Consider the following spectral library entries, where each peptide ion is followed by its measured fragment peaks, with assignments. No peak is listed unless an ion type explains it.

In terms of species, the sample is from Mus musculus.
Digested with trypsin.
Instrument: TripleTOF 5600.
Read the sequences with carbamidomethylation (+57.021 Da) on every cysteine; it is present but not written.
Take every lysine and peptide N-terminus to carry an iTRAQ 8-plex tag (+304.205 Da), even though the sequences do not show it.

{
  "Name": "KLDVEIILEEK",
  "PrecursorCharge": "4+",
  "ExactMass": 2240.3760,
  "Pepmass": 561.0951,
  "productMz": [425.80,451.32,580.36,691.40,692.38,709.41,737.50,822.49,822.59,965.63,1064.68,1193.73,1278.82,1306.83,1419.92],
  "h": [0.10,1.00,0.43,0.17,0.12,0.27,0.22,0.21,0.10,0.13,0.58,0.14,0.23,0.08,0.13],
  "ann": ["b2(2+)","y1","y2","y3-H2O","y3-NH3","y3","b1","y4","a2","b3","b4","b5","a6","b6","b7"]
}
Certainty: near certain

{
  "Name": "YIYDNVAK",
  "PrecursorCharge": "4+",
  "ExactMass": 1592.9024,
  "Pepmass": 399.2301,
  "productMz": [136.07,305.21,393.14,440.28,451.31,468.27,522.35,553.36,581.36,744.44,859.46,973.49],
  "h": [1.00,0.27,0.12,0.17,0.72,0.90,0.21,0.09,0.35,0.05,0.15,0.10],
  "ann": ["imm Y","tag ion","YDN internal","a1","y1","b1","y2","a2","b2","b3","b4","b5"]
}
Certainty: near certain